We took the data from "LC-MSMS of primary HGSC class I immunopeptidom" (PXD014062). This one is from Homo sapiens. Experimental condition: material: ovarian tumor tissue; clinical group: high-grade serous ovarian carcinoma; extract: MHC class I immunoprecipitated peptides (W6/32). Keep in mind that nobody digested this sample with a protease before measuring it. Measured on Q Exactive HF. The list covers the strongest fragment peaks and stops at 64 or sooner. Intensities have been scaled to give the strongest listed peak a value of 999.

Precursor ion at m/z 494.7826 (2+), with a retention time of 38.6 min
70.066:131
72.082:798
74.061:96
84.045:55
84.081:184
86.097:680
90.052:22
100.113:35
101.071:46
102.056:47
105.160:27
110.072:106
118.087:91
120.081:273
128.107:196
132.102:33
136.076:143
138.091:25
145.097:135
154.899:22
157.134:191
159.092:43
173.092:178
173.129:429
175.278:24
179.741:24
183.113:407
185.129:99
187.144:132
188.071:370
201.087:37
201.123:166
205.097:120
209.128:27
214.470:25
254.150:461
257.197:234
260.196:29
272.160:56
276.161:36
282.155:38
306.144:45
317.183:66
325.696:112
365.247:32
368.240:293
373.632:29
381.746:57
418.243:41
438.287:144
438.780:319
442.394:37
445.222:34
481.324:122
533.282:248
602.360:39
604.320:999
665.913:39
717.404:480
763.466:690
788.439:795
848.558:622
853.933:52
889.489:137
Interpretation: VTALAARTW - 0.99
Calculated mass: 987.5502 Da
Share of listed intensity explained: 56%
Organism: Homo sapiens
Observed mass: 987.551 Da
Order not fixed by the main ion series: A6-R7
Ions assigned: [(72.082, "V immonium"), (74.061, "T immonium"), (86.097, "L/I immonium"), (145.097, "internal TA-CO"), (157.134, "internal AL-CO"), (159.092, "W immonium"), (173.092, "internal TA"), (173.129, "a2"), (183.113, "b2-H2O"), (185.129, "internal AL"), (201.123, "b2"), (205.097, "y1"), (254.150, "b3-H2O"), (272.160, "b3"), (306.144, "y2"), (445.222, "y3-NH3"), (533.282, "y4"), (604.320, "y5"), (717.404, "y6"), (788.439, "y7"), (889.489, "y8")]